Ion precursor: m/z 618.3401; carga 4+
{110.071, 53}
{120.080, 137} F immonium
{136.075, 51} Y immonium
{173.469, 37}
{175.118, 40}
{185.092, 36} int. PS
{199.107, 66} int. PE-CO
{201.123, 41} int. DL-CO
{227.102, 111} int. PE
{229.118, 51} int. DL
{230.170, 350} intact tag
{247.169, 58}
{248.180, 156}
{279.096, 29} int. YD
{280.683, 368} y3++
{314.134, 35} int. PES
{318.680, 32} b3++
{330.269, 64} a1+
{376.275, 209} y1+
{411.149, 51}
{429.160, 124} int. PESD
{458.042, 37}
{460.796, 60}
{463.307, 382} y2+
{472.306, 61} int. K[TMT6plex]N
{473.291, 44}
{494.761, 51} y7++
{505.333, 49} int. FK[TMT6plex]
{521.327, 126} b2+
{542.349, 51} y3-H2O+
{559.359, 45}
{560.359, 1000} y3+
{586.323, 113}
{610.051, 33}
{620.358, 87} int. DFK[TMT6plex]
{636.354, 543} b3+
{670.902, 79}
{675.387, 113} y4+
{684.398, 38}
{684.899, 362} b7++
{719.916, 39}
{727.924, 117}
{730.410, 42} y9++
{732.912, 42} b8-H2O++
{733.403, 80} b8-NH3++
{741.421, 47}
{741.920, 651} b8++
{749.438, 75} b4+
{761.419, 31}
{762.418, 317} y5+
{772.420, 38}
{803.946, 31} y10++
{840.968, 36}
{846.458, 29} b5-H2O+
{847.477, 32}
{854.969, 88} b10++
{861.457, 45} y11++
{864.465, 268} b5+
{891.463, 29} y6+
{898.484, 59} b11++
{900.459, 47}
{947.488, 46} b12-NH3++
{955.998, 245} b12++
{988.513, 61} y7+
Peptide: K[TMT6plex]YDLDFK[TMT6plex]NPESDPSK[TMT6plex] - 95%
Molecular formula: C103[13C]12H179N22[15N]3O34 | Theoretical neutral mass: 2469.3360 Da | Species: Chaetomium thermophilum | Precursor neutral mass: 2469.331 Da

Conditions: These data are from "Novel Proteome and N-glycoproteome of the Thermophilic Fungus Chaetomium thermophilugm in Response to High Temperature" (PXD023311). Organism(s): Thermochaetoides thermophila. Proteolytic enzyme: trypsin. MS/MS on Q Exactive Plus, fragmentation by HCD.